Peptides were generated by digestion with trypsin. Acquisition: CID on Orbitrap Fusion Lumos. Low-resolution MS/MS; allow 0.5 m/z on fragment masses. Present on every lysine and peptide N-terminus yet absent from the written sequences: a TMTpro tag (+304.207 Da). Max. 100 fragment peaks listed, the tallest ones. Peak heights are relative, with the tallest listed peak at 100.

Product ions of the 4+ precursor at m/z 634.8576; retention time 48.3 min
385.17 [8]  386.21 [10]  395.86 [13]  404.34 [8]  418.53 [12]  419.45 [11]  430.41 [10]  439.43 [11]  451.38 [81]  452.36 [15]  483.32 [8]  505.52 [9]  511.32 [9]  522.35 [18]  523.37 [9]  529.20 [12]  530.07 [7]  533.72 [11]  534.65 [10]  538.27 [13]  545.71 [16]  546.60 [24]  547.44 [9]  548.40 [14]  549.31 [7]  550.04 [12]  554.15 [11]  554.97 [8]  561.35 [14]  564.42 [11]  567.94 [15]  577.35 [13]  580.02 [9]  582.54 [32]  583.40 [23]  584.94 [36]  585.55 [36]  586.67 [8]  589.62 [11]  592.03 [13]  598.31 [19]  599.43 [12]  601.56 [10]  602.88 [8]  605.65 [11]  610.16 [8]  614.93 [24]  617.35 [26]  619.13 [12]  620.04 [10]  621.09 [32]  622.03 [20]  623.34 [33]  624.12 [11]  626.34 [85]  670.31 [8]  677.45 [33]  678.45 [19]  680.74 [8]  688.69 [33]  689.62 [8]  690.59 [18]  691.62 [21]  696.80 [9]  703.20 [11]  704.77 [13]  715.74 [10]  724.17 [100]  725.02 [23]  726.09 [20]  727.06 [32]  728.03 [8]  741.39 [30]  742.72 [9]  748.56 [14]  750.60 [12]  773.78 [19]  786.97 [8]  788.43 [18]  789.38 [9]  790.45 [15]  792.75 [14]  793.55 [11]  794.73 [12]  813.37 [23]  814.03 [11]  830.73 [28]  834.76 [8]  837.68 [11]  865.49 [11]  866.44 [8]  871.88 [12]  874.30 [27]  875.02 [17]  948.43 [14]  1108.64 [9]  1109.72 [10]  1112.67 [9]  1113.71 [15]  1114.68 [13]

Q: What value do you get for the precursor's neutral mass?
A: 2535.401 Da [(m/z − 1.00728) × 4].

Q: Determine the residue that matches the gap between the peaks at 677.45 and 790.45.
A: Gap 113.00: leucine or isoleucine (L/I), residue mass 113.08.

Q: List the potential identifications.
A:
1. AEGDISNVANGFKSHLIR | 0.98

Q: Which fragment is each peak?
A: 538.27: y4+, 602.88: y7++ +FKS, 688.69: y9++ +NG, 724.17: y10++ +A, 830.73: y12++ +NV, 874.30: y13++ +S, 621.09: y14+++ +I, 677.45: b4+, 790.45: b5+ +I, 678.45: b4+ isotope

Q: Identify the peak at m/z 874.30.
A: Ion: y13++. m/z: 874.30. Corresponds to the last 13 residues (SNVANGFKSHLIR), charge 2+.

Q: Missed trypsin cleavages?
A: Total missed: 1 (after K13).

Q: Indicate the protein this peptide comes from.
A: Ataxin-10 (ATXN10, Q9UBB4), residues 359 to 376.

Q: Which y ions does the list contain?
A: y4, y7, y9, y10, y12, y13 and y14.